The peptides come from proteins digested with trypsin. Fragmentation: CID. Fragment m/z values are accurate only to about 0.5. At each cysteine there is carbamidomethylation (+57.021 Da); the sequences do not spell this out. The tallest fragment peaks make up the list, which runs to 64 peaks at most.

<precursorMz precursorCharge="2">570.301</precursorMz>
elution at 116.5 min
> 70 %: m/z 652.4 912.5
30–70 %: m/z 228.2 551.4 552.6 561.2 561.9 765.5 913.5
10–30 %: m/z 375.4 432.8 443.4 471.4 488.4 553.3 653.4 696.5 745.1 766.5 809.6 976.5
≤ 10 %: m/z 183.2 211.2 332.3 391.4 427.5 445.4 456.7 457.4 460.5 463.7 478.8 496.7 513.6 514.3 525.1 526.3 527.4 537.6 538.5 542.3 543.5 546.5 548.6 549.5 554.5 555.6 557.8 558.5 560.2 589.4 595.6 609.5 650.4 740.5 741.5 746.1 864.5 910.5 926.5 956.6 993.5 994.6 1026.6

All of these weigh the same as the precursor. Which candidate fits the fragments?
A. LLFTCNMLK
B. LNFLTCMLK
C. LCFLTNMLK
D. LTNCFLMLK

Choose B, LNFLTCMLK. The counts of b and y ions that match are 7 for A, 13 for B, 4 for C and 5 for D.

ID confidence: 99%
What each peak is: 211.2 b2-NH3, 228.2 b2, 375.4 b3, 391.4 y3, 456.7 y7++, 471.4 b4-NH3, 488.4 b4, 551.4 y4, 561.2 precursor-H2O++, 589.4 b5, 652.4 y5, 653.4 y5 isotope, 765.5 y6, 766.5 y6 isotope, 912.5 y7, 913.5 y7 isotope, 976.5 b8-NH3, 993.5 b8, 994.6 b8 isotope, 1026.6 y8